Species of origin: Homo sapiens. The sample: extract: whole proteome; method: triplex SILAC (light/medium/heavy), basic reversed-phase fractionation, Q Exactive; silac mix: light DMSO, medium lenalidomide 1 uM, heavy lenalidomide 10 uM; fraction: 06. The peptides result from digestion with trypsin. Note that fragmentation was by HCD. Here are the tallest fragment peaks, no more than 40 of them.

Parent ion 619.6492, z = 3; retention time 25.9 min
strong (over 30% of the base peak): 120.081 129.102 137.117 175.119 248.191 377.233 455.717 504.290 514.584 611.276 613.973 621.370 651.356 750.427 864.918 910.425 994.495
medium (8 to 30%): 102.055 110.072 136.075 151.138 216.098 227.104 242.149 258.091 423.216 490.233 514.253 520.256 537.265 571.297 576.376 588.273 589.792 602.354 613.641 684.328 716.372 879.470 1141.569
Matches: {"KGGNGSSKFDEVFSNKR": "99%"}
PTMs: none
Elemental formula: C79H125N25O27
Theoretical neutral mass: 1855.9177 Da
Error: +4.4 ppm
Explained intensity: 40%
Cleavages seen: 9 of 16
Source protein: Wings apart-like protein homolog (WAPL, Q7Z5K2)
Location: 12-28
Organism: Homo sapiens
Measured neutral mass: 1855.926 Da
Peak labels: 175.119 [y1 +R] | 504.290 [y4 +SNK] | 651.356 [y5 +F] | 750.427 [y6 +V] | 879.470 [y7 +E] | 994.495 [y8 +D] | 1141.569 [y9 +F] | 864.918 [y16^2] | 588.273 [b7] | 716.372 [b8 +K] | 423.216 [b9-H2O^2] | 613.641 [precursor-H2O^3] | 613.973 [precursor-NH3^3] | 102.055 [imm E] | 120.081 [imm F]